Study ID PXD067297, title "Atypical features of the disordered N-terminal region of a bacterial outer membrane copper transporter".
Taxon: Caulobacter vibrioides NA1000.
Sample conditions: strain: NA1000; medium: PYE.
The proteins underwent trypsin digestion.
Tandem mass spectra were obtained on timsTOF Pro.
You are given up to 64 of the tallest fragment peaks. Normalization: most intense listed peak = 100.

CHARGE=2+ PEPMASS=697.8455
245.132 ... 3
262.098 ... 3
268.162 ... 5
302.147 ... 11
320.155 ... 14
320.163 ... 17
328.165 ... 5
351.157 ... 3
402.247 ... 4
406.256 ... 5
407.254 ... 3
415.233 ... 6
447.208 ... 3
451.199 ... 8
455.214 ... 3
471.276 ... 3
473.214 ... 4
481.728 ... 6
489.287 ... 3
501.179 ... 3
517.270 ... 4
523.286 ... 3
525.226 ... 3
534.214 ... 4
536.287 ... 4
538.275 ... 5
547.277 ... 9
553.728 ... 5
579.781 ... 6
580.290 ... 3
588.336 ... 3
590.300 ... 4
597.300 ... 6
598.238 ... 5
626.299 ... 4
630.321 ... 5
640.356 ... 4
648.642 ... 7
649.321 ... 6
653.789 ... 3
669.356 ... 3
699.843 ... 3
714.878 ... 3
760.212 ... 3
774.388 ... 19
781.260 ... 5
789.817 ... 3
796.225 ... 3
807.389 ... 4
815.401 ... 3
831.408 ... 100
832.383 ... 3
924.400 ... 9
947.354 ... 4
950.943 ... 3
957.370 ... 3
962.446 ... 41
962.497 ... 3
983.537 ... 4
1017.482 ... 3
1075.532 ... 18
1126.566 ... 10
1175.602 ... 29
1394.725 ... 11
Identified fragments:
y3	402.247
y4	517.270
y6	774.388
y7	831.408
y8	962.446
y8^2	481.728
y9	1075.532
y9^2	538.275
b3	320.163
b7	807.389
y8-NH3^2	473.214
y10-H2O^2	579.781
y10-NH3^2	580.290
b3-H2O	302.147
b4-H2O	415.233
int(LM)	245.132
Call: FATLMGWADQVR
Confidence in the match: 99%
Modified residues: none
Theoretical neutral mass: 1393.6813 Da
Mass error: -3.4 ppm
Intensity explained: 51%
Bonds covered: 7 of 11
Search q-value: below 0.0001
Source protein: Pyruvate, phosphate dikinase (CCNA_01538, A0A0H3C7L8)
Position in protein: 541-552
Termini: one end was not made by the enzyme